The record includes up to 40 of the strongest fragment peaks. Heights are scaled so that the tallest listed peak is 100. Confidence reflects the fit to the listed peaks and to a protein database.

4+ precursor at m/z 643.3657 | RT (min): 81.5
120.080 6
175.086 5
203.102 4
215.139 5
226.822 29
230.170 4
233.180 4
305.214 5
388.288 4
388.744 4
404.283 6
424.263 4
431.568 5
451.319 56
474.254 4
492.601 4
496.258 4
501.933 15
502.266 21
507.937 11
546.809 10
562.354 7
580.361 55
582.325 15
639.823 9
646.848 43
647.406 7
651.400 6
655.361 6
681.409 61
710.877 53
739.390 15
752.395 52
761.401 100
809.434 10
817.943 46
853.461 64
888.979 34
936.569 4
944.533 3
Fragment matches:
451.319: y1 +K(+304.21)
580.361: y2 +E
681.409: y3 +T
936.569: y6 +AAL
404.283: b1 +(+304.21)-V
546.809: b7^2
582.325: b8^2 +A
646.848: b9^2 +E
710.877: b10^2 +Q
761.401: b11^2 +T
817.943: b12^2 +L
853.461: b13^2 +A
888.979: b14^2 +A
562.354: y2-H2O
388.744: y4-H2O^2
424.263: y5-H2O^2
752.395: b11-H2O^2
809.434: b12-NH3^2
215.139: internal TL
120.080: imm. F
305.214: tag ion
Suggested sequence: (+304.21)-VFANRAEAEQTLAALTEK(+304.21) - high, 99%
Elemental formula: C101[13C]14H190N26[15N]4O35 | Calculated mass: 2569.4361 Da | Matched intensity: 80% | Bond coverage: 12 of 17 | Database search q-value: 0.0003 | Observed mass: 2569.434 Da

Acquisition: Protease used: trypsin. Tandem mass spectra were obtained on Orbitrap Fusion Lumos.